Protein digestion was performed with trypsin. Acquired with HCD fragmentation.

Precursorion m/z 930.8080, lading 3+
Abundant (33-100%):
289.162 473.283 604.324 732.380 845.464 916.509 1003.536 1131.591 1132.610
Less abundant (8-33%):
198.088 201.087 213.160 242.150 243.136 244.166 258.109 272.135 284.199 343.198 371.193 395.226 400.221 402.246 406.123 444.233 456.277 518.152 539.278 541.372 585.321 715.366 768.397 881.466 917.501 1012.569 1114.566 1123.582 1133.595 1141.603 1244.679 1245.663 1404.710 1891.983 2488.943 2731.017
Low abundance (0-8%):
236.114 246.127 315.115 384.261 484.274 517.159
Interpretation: AEGLLTQSVLEMNC(+57.02)LQSALQMAINR - 99%
Chemical formula: C116H200N34O39S3; Monoisotopic mass: 2789.3874 Da; Bond coverage: 18 of 24; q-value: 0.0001
Matched peaks: 289.162 y2; 402.246 y3; 473.283 y4; 604.324 y5; 732.380 y6; 845.464 y7; 916.509 y8; 1003.536 y9; 1131.591 y10; 1244.679 y11; 1404.710 y12; 201.087 b2; 258.109 b3; 371.193 b4; 484.274 b5; 585.321 b6; 1012.569 b10; 1141.603 b11; 272.135 y2-NH3; 1114.566 y10-NH3; 881.466 b9-H2O; 343.198 a4; 213.160 int VL; 242.150 int LQ; 243.136 int LE; 284.199 int GLL; 400.221 int LQSA; 406.123 int MNC(+57.02)